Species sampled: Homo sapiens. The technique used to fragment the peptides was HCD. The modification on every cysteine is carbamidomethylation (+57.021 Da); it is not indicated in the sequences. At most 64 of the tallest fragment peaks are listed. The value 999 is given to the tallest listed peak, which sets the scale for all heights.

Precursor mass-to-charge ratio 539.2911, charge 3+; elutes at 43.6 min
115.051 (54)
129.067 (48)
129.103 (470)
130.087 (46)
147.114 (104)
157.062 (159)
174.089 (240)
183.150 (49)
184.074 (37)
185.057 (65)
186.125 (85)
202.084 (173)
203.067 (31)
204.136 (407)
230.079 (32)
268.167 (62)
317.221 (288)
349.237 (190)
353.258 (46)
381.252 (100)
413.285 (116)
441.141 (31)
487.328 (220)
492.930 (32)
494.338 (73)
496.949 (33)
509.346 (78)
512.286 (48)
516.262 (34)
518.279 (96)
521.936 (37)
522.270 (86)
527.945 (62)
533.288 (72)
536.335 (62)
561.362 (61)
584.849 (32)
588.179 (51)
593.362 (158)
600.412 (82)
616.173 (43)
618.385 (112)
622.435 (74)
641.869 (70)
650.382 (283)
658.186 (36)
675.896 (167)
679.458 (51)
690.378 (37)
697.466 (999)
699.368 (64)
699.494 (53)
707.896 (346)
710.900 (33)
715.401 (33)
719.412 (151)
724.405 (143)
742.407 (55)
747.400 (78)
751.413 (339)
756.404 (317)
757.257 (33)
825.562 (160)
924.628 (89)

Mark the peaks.
129.103 [y1-H2O], 130.087 [y1-NH3], 147.114 [y1], 174.089 [a2], 184.074 [b2-H2O], 185.057 [b2-NH3], 186.125 [y2-H2O], 202.084 [b2], 203.067 [SD internal], 204.136 [y2], 230.079 [DN internal], 268.167 [PLG internal], 317.221 [y3], 349.237 [y7++], 381.252 [PLGL internal], 413.285 [y8++], 487.328 [y5], 494.338 [PLGLL internal], 533.288 [parent-H2O+++], 536.335 [y10++], 561.362 [y11-CH4SO++], 584.849 [y11-NH3++], 593.362 [y11++], 600.412 [y6], 618.385 [y12-CH4SO++], 641.869 [y12-NH3++], 650.382 [y12++], 675.896 [y13-CH4SO++], 697.466 [y7], 707.896 [y13++], 719.412 [y14-CH4SO++], 742.407 [y14-H2O++], 751.413 [y14++], 825.562 [y8], 924.628 [y9]

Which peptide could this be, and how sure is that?
1) NSDNNM[Oxidation]VKPLGLLGK (prob. 0.99)

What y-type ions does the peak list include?
y1, y2, y3, y5, y6, y7, y8, y9, y10, y11, y12, y13 and y14.

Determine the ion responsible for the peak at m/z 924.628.
The peak at m/z 924.628 is y9: the last 9 residues (VKPLGLLGK), charge 1+.

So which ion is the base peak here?
What appears at m/z 697.466 is y7, namely the last 7 residues (PLGLLGK), charge 1+.